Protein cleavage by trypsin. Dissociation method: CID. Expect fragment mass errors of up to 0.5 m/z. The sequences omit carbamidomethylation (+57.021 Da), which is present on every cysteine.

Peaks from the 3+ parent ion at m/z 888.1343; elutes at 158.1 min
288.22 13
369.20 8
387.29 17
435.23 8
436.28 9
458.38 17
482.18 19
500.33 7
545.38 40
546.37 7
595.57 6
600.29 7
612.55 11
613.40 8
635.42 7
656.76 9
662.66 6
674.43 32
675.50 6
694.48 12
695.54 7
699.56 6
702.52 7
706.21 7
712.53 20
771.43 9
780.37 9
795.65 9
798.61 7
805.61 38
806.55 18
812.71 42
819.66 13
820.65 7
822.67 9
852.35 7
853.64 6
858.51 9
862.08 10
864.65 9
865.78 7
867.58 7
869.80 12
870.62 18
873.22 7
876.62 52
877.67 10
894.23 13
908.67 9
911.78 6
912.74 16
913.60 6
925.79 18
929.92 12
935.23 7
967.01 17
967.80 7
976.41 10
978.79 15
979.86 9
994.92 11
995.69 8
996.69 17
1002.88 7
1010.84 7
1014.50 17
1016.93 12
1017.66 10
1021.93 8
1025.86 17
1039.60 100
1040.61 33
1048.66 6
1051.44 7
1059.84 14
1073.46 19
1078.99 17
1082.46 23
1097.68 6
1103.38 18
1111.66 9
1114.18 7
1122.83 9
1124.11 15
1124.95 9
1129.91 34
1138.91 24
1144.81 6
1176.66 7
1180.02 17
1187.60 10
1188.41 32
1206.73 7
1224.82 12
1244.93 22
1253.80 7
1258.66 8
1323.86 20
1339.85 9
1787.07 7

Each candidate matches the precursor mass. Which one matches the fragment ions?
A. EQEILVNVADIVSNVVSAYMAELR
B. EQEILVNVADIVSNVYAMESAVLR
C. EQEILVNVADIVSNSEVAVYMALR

Select B (EQEILVNVADIVSNVYAMESAVLR). Counting the matched b and y ions gives 18 for A, 23 for B and 17 for C.

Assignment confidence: near certain
Peak identities: 1039.60 (y9); 876.62 (y8); 812.71 (b15++); 545.38 (y5); 805.61 (y7); 1129.91 (b21-H2O++ or y21-H2O++); 1040.61 (y9 isotope); 674.43 (y6); 1188.41 (b22++); 1082.46 (y20++); 1244.93 (b23++); 712.53 (b6); 1323.86 (b12); 1103.38 (b20++); 806.55 (y7 isotope); 925.79 (b8); 458.38 (y4); 1025.86 (y19++); 996.69 (b9); 387.29 (b3 or y3); 978.79 (b9-H2O); 1059.84 (b19++); 288.22 (y2); 894.23 (b16++); 929.92 (b17++); 869.80 (y16++); 694.48 (b6-H2O); 1224.82 (b11); 976.41 (y18++); 877.67 (y8 isotope); 979.86 (b9-H2O isotope); 858.51 (y8-H2O); 1111.66 (b10); 1339.85 (y12); 908.67 (b8-NH3); 798.61 (a7); 1206.73 (b11-H2O); 706.21 (b13++); 1787.07 (b16); 546.37 (y5 isotope); 500.33 (b4); 662.66 (b12++); 595.57 (b5-H2O); 675.50 (y6 isotope)